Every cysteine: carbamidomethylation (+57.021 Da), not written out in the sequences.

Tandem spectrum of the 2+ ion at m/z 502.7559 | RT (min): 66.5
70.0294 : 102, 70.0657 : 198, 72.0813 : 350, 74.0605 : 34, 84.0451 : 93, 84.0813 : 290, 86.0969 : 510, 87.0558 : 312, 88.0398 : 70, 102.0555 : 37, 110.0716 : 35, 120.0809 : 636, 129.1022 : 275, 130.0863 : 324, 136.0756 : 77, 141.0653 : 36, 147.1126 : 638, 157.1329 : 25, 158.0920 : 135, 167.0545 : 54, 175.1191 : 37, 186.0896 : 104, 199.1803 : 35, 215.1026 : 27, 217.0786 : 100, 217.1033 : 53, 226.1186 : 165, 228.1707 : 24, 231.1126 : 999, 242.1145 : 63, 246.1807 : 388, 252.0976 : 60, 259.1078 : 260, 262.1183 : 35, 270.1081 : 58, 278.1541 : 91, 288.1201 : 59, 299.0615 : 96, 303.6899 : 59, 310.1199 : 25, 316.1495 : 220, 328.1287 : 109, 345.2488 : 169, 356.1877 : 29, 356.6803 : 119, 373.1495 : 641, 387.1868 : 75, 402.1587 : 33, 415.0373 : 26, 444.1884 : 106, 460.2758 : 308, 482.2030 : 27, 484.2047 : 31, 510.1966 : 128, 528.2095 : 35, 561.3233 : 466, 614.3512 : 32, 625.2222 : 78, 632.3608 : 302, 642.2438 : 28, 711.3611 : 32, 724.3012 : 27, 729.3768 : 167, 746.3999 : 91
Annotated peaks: 72.0813 immonium V; 74.0605 immonium T; 84.0451 a1; 84.0813 immonium K-NH3; 87.0558 immonium N; 88.0398 immonium D; 120.0809 immonium F; 129.1022 y1-H2O; 130.0863 y1-NH3; 147.1126 y1; 215.1026 internal-DV; 228.1707 y2-H2O; 231.1126 a2; 246.1807 y2; 259.1078 b2; 262.1183 internal-FN; 270.1081 internal-ATD-H2O; 288.1201 internal-ATD; 316.1495 internal-TDV; 345.2488 y3; 373.1495 b3; 387.1868 internal-ATDV; 402.1587 internal-NATD; 444.1884 b4; 460.2758 y4; 528.2095 b5-NH3; 561.3233 y5; 614.3512 y6-H2O; 632.3608 y6; 729.3768 y7-NH3; 746.3999 y7
Best candidate: (-17.03)-QFNATDVVK
Reliability: 99%
Modified residues: cyclisation to pyroglutamate on the N-terminus
Error: -0.2 ppm
Cleavages seen: 7 of 8
From protein: Phosphoglucomutase (IGS65_002860, A0AAX1K4R5)
Position in protein: 486-494
Protein's organism: Streptococcus mutans
Measured neutral mass: 1003.497 Da

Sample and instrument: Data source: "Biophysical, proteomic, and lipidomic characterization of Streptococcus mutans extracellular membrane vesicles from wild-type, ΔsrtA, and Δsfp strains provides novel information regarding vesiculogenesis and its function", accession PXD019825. Organism(s): Streptococcus mutans serotype C. The protease here was trypsin. Instrument = Q Exactive HF.